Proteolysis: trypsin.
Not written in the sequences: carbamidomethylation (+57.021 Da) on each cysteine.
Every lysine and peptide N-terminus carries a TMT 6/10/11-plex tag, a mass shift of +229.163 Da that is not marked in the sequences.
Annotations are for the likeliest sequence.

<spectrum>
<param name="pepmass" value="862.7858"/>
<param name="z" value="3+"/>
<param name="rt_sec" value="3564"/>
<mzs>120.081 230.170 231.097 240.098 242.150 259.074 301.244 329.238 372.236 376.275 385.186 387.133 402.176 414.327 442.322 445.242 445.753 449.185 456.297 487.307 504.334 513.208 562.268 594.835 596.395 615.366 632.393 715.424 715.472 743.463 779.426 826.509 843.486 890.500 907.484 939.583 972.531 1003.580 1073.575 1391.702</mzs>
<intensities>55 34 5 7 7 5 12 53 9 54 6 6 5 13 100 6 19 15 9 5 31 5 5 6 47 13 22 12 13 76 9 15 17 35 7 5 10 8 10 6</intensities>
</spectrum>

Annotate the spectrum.
b2 442.322, b5 743.463, F immonium 120.081, y1 376.275, b1 329.238, b4 596.395, b6 890.500, whole tag 230.170, y2 504.334, y3 632.393, y5-CH4SO 843.486, internal PGFM[+15.9949] 449.185, a5 715.472, a2 414.327, y3-NH3 615.366, a1 301.244, y4-CH4SO 715.424, y6-CH4SO 972.531, y7-CH4SO 1073.575, y4 779.426, b7 1003.580, internal IQ 242.150, y5 907.484, y11-CH4SO 1391.702, y2-NH3 487.307, internal PGFM[+15.9949]I 562.268, internal TE 231.097, b7-CH4SO 939.583

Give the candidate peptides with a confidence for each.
{"VIPGFM[+15.9949]IQGGGFTEQM[+15.9949]QQK": 0.99}

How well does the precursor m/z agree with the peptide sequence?
Compared with the calculated m/z (862.7869), the error amounts to -1.2 ppm.

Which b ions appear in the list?
b1, b2, b4, b5, b6 and b7.

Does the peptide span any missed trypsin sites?
None.

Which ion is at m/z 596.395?
What appears at m/z 596.395 is b4, namely the first 4 residues (VIPG), charge 1+.